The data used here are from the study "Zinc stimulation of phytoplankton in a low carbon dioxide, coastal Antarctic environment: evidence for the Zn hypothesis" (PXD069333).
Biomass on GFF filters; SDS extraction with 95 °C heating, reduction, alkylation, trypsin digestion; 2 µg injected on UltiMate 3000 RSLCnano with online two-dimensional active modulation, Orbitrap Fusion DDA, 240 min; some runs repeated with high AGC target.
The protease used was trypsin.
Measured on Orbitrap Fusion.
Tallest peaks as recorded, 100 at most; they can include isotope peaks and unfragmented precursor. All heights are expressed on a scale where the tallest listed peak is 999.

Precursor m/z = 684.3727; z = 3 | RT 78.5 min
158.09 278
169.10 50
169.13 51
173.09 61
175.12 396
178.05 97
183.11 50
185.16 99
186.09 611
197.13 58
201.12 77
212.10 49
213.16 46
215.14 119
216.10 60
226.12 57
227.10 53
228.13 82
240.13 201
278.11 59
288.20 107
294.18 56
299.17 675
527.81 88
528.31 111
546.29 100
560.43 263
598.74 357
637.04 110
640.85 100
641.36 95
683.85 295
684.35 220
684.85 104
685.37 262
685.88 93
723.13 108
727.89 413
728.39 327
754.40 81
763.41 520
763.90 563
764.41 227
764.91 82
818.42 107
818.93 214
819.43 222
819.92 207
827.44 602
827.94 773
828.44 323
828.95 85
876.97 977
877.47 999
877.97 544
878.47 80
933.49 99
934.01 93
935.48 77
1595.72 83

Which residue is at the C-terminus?
It is arginine (R).

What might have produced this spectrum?
NAIVQASSPELGNRPQTIR
Certainty: near certain, 99%
Alternatives: none found

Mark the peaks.
m/z 175.12: y1
m/z 288.20: y2
m/z 527.81: y9 2+
m/z 640.85: y11 2+
m/z 727.89: y13 2+
m/z 763.41: y14 2+
m/z 827.44: y15 2+
m/z 876.97: y16 2+
m/z 186.09: b2
m/z 299.17: b3
m/z 754.40: y14-H2O 2+
m/z 818.42: y15-H2O 2+
m/z 818.93: y15-NH3 2+
m/z 158.09: a2
m/z 185.16: int. IV-CO
m/z 197.13: int. TI-H2O
m/z 213.16: int. IV
m/z 215.14: int. TI
m/z 226.12: int. PQ
m/z 227.10: int. PE
m/z 228.13: int. VQ
m/z 528.31: y9 2+ iso1
m/z 728.39: y13 2+ iso1
m/z 763.90: y14 2+ iso1
m/z 764.41: y14 2+ iso2
m/z 764.91: y14 2+ iso3
m/z 819.43: y15-NH3 2+ iso1
m/z 819.92: y15-NH3 2+ iso2
m/z 827.94: y15 2+ iso1
m/z 828.44: y15 2+ iso2
m/z 828.95: y15 2+ iso3
m/z 877.47: y16 2+ iso1
m/z 877.97: y16 2+ iso2
m/z 878.47: y16 2+ iso3

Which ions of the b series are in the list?
b2 and b3.